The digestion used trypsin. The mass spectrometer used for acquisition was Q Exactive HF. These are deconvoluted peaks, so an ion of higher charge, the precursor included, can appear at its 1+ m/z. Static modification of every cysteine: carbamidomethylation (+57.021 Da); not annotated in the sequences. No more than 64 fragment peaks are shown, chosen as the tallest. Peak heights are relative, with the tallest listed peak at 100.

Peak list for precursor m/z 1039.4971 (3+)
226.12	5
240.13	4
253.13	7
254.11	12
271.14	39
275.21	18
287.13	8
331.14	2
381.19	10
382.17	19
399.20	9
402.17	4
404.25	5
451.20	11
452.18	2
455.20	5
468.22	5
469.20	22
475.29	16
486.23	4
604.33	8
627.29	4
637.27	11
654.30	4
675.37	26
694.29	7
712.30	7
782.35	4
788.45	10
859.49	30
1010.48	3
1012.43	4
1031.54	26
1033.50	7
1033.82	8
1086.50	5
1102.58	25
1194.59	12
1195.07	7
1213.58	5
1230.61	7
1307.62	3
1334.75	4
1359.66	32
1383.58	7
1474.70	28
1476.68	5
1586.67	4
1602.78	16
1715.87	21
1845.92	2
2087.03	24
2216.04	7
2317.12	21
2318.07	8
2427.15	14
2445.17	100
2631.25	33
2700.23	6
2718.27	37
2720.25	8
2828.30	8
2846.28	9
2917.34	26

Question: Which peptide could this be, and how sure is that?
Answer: QAAQSWGATEGNAELKDEQAGDAIAEAEKK
Est. probability: 0.99

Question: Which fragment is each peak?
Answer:
b3-H2O: 253.13
b3-NH3: 254.11
b3: 271.14
y2: 275.21
AQS internal: 287.13
SWG internal: 331.14
b4-H2O: 381.19
b4-NH3: 382.17
b4: 399.20
QSW internal: 402.17
y3: 404.25
b5-H2O: 468.22
b5-NH3: 469.20
y4: 475.29
b5: 486.23
y5: 604.33
b6-H2O: 654.30
y6: 675.37
b7-NH3: 712.30
b8-H2O: 782.35
y7: 788.45
y8: 859.49
y10: 1031.54
precursor-H2O(3+): 1033.50
precursor-NH3(3+): 1033.82
y11: 1102.58
y23(2+): 1194.59
y25-NH3(2+): 1307.62
y13: 1359.66
b14-H2O: 1383.58
y14: 1474.70
b29-H2O(2+): 1476.68
y15: 1602.78
y16: 1715.87
y20: 2087.03
y21: 2216.04
y22: 2317.12
y24-H2O: 2427.15
y24: 2445.17
y25: 2631.25
y26: 2718.27
y27-H2O: 2828.30
y28: 2917.34

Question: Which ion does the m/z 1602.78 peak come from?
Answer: mz=1602.78; ion=y15; description=the last 15 residues (KDEQAGDAIAEAEKK), charge 1+

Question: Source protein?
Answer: Hyaluronan/mRNA-binding protein domain-containing protein (BJF96_g4464, A0A2J8E6J3), residues 124 to 153.

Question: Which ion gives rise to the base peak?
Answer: The peak at m/z 2445.17 is the ion y24, which here means the last 24 residues (GATEGNAELKDEQAGDAIAEAEKK), charge 1+.

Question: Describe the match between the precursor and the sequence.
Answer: Theoretical m/z = 1039.4971, thus error = 0.0 ppm.